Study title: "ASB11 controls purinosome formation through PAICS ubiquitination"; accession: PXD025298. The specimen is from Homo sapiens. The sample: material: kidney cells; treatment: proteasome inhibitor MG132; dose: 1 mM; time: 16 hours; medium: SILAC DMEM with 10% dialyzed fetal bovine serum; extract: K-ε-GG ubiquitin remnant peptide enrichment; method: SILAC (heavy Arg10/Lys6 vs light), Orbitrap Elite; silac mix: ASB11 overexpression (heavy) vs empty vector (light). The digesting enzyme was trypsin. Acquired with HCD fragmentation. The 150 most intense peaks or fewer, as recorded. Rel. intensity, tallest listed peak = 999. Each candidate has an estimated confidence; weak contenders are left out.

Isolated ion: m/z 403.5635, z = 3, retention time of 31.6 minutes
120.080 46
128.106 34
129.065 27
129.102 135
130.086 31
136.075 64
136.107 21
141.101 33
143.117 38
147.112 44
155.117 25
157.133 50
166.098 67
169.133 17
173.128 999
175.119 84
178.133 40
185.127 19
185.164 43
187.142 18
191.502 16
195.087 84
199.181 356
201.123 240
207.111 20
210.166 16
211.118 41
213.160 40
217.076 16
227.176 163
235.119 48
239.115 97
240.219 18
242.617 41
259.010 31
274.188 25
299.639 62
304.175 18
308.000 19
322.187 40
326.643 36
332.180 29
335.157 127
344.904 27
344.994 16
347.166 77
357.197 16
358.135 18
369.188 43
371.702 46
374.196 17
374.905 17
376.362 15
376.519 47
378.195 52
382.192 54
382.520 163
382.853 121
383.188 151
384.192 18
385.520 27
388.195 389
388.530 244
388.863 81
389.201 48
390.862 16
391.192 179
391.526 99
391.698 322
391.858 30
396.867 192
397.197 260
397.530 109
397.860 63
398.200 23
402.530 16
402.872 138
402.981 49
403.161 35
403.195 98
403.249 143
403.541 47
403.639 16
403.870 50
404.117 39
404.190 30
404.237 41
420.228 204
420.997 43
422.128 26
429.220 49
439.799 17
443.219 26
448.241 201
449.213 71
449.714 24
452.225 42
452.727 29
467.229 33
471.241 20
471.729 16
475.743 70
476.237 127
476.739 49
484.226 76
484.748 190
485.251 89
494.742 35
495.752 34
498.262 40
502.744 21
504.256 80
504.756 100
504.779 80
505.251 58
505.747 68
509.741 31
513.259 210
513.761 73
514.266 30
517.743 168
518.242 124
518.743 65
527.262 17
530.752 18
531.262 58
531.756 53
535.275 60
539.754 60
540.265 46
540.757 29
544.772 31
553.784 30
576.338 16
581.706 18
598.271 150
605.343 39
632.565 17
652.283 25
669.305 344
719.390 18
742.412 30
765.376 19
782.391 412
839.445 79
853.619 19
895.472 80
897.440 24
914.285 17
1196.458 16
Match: TVIIIANHGDR - 99%
PTMs: none
Chemical formula: C52H89N17O16
Precursor mass error: +1.1 ppm
Intensity explained: 31%
Bond coverage: 8 of 10
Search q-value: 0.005
Protein: UTP--glucose-1-phosphate uridylyltransferase (UGP2, Q16851)
Protein positions: 475-485
Organism: Homo sapiens
Order not fixed by the main ion series: T1-V2, G9-D10
Ions assigned:
y1+	175.12
y3+	347.17
y4+	484.23
y4++	242.62
y5+	598.27
y5++	299.64
y6+	669.31
y6++	335.16
y7+	782.39
y7++	391.70
y8+	895.47
y8++	448.24
y9++	504.78
b2+	201.12
y6-NH3+	652.28
y6-NH3++	326.64
y7-NH3++	383.19
a2+	173.13